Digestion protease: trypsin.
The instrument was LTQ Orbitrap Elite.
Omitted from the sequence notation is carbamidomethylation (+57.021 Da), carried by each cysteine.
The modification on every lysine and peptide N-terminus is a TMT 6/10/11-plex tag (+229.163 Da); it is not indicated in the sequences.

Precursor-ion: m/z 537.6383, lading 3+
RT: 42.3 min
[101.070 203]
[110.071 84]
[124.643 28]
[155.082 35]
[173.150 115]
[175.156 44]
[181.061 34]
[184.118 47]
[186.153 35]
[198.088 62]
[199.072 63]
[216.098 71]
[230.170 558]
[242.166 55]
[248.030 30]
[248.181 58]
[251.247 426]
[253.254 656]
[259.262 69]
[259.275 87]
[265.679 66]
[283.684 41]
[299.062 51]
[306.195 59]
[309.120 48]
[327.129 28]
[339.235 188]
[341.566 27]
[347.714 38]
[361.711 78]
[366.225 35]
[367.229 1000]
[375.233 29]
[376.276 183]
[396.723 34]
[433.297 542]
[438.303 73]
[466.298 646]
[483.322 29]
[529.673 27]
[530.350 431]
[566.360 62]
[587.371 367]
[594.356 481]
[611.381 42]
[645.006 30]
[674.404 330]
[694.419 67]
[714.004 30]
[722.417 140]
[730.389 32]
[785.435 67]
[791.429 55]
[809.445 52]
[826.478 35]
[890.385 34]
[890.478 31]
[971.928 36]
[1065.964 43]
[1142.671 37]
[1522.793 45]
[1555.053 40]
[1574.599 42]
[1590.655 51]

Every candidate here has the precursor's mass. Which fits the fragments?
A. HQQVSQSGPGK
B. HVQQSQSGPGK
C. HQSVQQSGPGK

The answer is B. In terms of matched b and y ions, the counts are 11 for A, 13 for B and 9 for C.

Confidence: secure, 99%
Matched peaks: b1 367.229, b2 466.298, intact tag 230.170, y2 433.297, b3 594.356, y3 530.350, y4 587.371, y5 674.404, imm(Q) 101.070, a1 339.235, y1 376.276, b4 722.417, imm(H) 110.071, b4^2 361.711, a2 438.303, internal QS 216.098, y6-NH3 785.435, a4 694.419, y3^2 265.679, a3 566.360, internal QS-H2O 198.088, b5-H2O 791.429, b5 809.445, b1^2 184.118, internal GP 155.082